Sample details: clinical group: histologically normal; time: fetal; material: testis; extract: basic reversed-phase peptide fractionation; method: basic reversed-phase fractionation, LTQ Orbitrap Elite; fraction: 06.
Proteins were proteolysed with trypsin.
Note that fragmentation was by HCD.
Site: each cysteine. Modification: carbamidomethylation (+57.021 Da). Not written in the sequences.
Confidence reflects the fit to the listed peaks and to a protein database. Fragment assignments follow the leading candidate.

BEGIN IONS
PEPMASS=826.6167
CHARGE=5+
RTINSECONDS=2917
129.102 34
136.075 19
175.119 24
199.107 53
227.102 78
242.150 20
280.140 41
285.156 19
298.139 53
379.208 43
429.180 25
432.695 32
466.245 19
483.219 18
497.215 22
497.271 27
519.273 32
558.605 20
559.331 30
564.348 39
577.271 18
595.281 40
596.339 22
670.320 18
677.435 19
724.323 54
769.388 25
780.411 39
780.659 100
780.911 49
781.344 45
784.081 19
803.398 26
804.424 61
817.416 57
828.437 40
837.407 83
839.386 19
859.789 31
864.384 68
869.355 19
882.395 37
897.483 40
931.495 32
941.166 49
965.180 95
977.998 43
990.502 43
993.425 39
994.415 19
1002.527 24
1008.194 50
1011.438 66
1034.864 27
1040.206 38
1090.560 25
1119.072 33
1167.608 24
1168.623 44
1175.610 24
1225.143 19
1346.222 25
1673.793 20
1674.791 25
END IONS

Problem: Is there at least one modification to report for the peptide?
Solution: Yes. What should be reported: carbamylation on the N-terminus.

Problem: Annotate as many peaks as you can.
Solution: 559.331 is y5, 803.398 is y7, 931.495 is y8, 1002.527 is y9, 1673.793 is y16, 837.407 is y16++, 558.605 is y16+++, 977.998 is y19++, 1090.560 is y21++, 1119.072 is y22++, 1175.610 is y23++, 784.081 is y23+++, 1225.143 is y24++, 859.789 is y25+++, 897.483 is y26+++, 941.166 is y27+++, 1040.206 is y30+++, 280.140 is b2, 379.208 is b3, 466.245 is b4, 595.281 is b5, 724.323 is b6, 781.344 is b7, 882.395 is b8, 1011.438 is b9, 129.102 is y1-H2O, 577.271 is b5-H2O, 864.384 is b8-H2O, 432.695 is b8-H2O++, 993.425 is b9-H2O, 497.215 is b9-H2O++, 199.107 is internal-EP-CO, 227.102 is internal-EP, 242.150 is internal-LQ, 298.139 is internal-PEA, 429.180 is internal-PEAM, 670.320 is internal-PEAMLQ, 1674.791 is y16 13C

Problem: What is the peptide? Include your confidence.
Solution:
* [Carbamyl]-VHVSEEGTEPEAMLQVLGPKPALPAGTEDTAKEDAANRK	99%

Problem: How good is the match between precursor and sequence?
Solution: The deviation from the calculated m/z of 826.6159 is +0.9 ppm.

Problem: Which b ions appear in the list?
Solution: b2, b3, b4, b5, b6, b7, b8 and b9.

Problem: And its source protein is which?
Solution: Gelsolin (GSN, P06396), residues 258 to 296.

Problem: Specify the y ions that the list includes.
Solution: y5, y7, y8, y9, y16, y19, y21, y22, y23, y24, y25, y26, y27 and y30.